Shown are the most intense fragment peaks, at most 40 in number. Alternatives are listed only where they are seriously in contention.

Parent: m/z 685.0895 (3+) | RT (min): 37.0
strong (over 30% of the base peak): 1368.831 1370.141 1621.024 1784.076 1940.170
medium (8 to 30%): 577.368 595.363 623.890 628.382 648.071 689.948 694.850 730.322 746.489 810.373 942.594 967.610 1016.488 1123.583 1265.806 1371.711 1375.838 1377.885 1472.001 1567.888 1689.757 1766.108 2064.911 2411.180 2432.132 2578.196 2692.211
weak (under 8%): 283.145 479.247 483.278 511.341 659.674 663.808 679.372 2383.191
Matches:
* LGVYELLLK(cam)VRPQQLVK | possible, 40%
Neutral mass: 2052.247 Da
Matched peaks: y14+ = 1784.08, y13+ = 1621.02, y16+ = 1940.17, y12++ = 746.49, y10+ = 1265.81, y14+++ = 595.36, y11++ = 689.95, y8+ = 967.61

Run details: The sample derives from Homo sapiens. Leaflet tissue homogenised in T-PER with protease inhibitors, acetone precipitation, urea, DTT/iodoacetamide, trypsin digestion, C18 ZipTip desalting; nanoUHPLC C18 (Bruker Fifteen column), timsTOF Pro DDA-PASEF, positive mode. For digestion, trypsin was used.